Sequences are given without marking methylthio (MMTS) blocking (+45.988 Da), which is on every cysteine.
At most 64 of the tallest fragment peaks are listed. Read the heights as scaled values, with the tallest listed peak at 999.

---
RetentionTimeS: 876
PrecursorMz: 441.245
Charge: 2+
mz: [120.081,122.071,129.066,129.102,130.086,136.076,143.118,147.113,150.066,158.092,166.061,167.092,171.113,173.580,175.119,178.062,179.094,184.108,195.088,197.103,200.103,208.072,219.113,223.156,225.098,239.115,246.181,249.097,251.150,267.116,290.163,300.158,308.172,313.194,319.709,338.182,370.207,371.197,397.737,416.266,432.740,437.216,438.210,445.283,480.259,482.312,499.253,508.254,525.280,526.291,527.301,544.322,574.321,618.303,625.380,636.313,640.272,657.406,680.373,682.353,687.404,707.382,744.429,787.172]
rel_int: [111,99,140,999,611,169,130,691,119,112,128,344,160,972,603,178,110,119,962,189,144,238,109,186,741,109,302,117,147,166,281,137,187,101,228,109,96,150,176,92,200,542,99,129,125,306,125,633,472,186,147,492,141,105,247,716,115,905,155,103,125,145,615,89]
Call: HGLEAQVK (99%)
Molecular formula: C38H64N12O12
Monoisotopic mass: 880.4767 Da
Bonds covered: 7 of 7
From protein: Cingulin (Cgn, P59242)
Taxon: Mus musculus
Precursor neutral mass: 880.475 Da
Residues whose order the peaks leave open: none
Matched peaks: [(129.102, "y(1)-H2O"), (130.086, "y(1)-NH3"), (147.113, "y(1)"), (167.092, "a(2)"), (195.088, "b(2)"), (219.113, "b(4) 2+"), (246.181, "y(2)"), (290.163, "b(3)-H2O"), (300.158, "internal-GLE"), (308.172, "b(3)"), (371.197, "internal-GLEA"), (432.740, "precursor-NH3 2+"), (437.216, "b(4)"), (445.283, "y(4)"), (480.259, "a(5)"), (508.254, "b(5)"), (574.321, "y(5)"), (618.303, "b(6)-H2O"), (636.313, "b(6)"), (687.404, "y(6)"), (744.429, "y(7)")]

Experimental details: Species of origin: Mus musculus. Sample conditions: material: lacrimal gland; strain: NOR/LtJ (NOD-derived); health: Sjögren's disease model (dry eye); time: 38 weeks of age; extract: urea lysate, S-Trap tryptic digest. Enzymatic digestion was performed using trypsin. Data were collected with HCD fragmentation on Orbitrap Fusion ETD.